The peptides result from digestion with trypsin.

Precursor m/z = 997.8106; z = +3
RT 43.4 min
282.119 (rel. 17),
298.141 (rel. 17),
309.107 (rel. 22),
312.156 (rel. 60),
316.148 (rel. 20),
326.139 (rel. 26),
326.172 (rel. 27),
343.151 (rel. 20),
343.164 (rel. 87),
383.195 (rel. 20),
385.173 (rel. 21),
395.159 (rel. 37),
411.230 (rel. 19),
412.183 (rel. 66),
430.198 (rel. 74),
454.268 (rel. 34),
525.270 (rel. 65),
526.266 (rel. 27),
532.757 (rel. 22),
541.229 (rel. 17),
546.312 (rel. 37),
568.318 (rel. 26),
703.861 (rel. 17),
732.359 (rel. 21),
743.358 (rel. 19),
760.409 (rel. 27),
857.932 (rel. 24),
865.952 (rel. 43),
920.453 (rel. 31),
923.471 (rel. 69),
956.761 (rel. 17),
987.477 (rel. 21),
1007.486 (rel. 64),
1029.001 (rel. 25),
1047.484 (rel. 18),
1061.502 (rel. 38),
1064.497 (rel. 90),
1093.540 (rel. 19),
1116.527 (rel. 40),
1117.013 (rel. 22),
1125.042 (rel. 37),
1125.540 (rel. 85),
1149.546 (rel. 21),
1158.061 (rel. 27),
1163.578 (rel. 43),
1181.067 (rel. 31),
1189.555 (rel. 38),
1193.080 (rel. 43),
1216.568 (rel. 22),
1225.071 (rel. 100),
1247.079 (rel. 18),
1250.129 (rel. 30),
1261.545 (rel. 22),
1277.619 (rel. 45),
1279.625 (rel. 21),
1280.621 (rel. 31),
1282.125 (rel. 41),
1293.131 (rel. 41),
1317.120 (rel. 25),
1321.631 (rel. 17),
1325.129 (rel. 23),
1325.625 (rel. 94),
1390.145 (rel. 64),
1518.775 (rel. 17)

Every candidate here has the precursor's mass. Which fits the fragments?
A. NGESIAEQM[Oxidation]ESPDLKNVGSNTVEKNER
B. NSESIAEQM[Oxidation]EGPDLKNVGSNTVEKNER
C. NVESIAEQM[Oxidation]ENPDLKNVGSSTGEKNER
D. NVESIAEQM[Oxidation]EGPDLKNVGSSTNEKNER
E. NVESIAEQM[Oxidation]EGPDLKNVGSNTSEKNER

Option: C; peptide: NVESIAEQM[Oxidation]ENPDLKNVGSSTGEKNER.

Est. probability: 0.99
Identified fragments:
1225.071 → y_22++
1064.497 → y_10
343.164 → b_3
1125.540 → y_20++ isotope
430.198 → b_4
412.183 → b_4-H2O
525.270 → b_5-H2O
1007.486 → y_9
1277.619 → y_12
1193.080 → y_22-CH4SO++
865.952 → y_16++
1163.578 → y_11
1293.131 → y_24-CH4SO++
1116.527 → y_20-NH3++
1189.555 → y_21++
546.312 → y_4
1125.042 → y_20++
454.268 → internal PDLK
920.453 → y_8
326.172 → internal PDL
326.139 → b_3-NH3
1325.129 → y_24++
532.757 → y_10++
1261.545 → b_11
1216.568 → y_22-NH3++
732.359 → y_6
987.477 → y_18++
743.358 → b_7
1047.484 → y_10-NH3
1518.775 → y_14